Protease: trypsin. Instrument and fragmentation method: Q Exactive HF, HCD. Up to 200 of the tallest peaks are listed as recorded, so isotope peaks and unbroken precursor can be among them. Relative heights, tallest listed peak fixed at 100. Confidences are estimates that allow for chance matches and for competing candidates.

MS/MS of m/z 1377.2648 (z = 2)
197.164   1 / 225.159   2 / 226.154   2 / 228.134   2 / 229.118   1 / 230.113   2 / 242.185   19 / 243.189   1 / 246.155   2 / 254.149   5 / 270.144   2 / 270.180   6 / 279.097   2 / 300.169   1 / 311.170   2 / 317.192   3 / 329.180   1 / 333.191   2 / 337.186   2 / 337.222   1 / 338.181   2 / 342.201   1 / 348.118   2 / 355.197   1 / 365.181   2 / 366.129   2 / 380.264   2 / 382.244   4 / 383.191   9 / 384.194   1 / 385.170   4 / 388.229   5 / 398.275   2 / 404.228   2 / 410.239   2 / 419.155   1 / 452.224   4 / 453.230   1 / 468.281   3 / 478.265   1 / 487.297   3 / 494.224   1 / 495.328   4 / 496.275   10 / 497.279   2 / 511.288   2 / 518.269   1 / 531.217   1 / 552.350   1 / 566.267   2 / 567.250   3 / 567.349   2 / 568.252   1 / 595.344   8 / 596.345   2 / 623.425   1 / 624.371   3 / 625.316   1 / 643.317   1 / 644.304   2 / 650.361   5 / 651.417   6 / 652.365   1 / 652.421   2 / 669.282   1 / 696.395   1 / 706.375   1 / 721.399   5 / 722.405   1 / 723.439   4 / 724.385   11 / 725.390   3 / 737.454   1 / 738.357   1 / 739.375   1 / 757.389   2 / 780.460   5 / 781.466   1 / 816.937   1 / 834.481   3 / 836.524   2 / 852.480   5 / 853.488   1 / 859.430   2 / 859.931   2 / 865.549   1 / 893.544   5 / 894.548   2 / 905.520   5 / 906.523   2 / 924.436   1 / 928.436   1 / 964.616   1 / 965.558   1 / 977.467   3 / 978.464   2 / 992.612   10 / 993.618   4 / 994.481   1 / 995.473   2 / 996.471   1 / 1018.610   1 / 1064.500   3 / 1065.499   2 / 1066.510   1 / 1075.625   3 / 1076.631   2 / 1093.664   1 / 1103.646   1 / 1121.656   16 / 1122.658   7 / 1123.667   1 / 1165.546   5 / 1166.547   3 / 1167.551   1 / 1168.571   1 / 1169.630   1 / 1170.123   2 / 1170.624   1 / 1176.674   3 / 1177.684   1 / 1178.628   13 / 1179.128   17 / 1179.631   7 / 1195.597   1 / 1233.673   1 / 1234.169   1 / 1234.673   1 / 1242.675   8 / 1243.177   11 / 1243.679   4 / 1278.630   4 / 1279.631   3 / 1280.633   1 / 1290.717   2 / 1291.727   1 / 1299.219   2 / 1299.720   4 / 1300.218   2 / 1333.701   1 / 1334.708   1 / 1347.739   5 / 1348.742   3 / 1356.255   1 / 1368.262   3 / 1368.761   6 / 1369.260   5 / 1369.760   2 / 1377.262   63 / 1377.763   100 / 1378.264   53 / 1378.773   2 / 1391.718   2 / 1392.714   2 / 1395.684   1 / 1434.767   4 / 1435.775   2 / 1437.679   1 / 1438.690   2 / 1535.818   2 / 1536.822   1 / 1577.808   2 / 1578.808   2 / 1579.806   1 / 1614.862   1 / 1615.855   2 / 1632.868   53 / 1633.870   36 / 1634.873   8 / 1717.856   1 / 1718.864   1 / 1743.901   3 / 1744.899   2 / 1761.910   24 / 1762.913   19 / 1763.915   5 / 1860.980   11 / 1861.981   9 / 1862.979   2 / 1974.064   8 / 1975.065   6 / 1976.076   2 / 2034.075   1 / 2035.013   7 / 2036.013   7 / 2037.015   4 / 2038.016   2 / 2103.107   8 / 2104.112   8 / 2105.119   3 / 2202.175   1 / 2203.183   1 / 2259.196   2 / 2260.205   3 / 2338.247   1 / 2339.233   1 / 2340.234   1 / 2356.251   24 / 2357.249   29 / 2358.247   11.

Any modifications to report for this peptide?
No, none.

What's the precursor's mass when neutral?
Result 2752.515 Da; calc: (m/z − 1.00728) × 2.

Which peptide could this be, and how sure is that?
GVLKPGVELVEPTSGNTGIALAYVAAAR, 0.99

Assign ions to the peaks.
1377.763,prec++ 13C
1377.262,prec++
1378.264,prec++ 13C2
1632.868,y17+
1633.870,y17+ 13C
2357.249,y24+ 13C
2356.251,y24+
1761.910,y18+
1762.913,y18+ 13C
242.185,a3+
1179.128,y24++ 13C
1121.656,b11+
1178.628,y24++
1860.980,y19+
1243.177,y25++ 13C
2358.247,y24+ 13C2
496.275,internal-PGVEL
992.612,b10+
1861.981,y19+ 13C
383.191,internal-PGVE
595.344,internal-PGVELV
1242.675,y25++
1634.873,y17+ 13C2
2104.112,y21+ 13C
1974.064,y20+
2103.107,y21+
1122.658,b11+ 13C
1179.631,y24++ 13C2
1975.065,y20+ 13C
1368.761,prec-H2O++ 13C
270.180,b3+
651.417,b7+
905.520,y9+
893.544,b9+
254.149,internal-PGV
388.229,y4+
780.460,b8+
1347.739,y14+
1369.260,prec-H2O++ 13C2
1763.915,y18+ 13C2
721.399,y7+
650.361,y6+
1243.679,y25++ 13C2
1434.767,y15+
495.328,b5+
382.244,internal-KPGV
993.618,b10+ 13C
1299.720,y26++ 13C
1075.625,y11+
487.297,y5+
834.481,y8+
1368.262,prec-H2O++
1348.742,y14+ 13C
2105.119,y21+ 13C2
1176.674,y12+
1743.901,y18-H2O+
317.192,y3+
2260.205,y23+ 13C
1744.899,y18-H2O+ 13C
1435.775,y15+ 13C
1299.219,y26++
1535.818,y16+
1862.979,y19+ 13C2
2259.196,y23+
1290.717,y13+
1170.123,y24-H2O++ 13C
226.154,internal-KP
894.548,b9+ 13C
246.155,y2+
1976.076,y20+ 13C2
596.345,internal-PGVELV 13C
1615.855,y17-NH3+
398.275,b4+
497.279,internal-PGVEL 13C
906.523,y9+ 13C
1378.773,prec++ 13C3
652.421,b7+ 13C
1300.218,y26++ 13C2
380.264,b4-H2O+
1369.760,prec-H2O++ 13C3
1076.631,y11+ 13C
1536.822,y16+ 13C
1169.630,y24-H2O++
243.189,a3+ 13C
1614.862,y17-H2O+
781.466,b8+ 13C
552.350,b6+
1234.169,y25-H2O++ 13C
342.201,internal-VEL
2202.175,y22+
865.549,a9+
2339.233,y24-H2O+ 13C
964.616,a10+
2203.183,y22+ 13C
2340.234,y24-H2O+ 13C2
384.194,internal-PGVE 13C
229.118,internal-VE
722.405,y7+ 13C
1123.667,b11+ 13C2
1170.624,y24-H2O++ 13C2
1103.646,b11-H2O+
816.937,y17++
1177.684,y12+ 13C
300.169,y3-NH3+
1233.673,y25-H2O++
1234.673,y25-H2O++ 13C2
1093.664,a11+
1018.610,y10+
1291.727,y13+ 13C
2338.247,y24-H2O+
623.425,a7+

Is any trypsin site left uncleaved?
Missed cleavages: none.

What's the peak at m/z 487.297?
Peak at m/z 487.297, assigned y5+: the last 5 residues (VAAAR), charge 1+.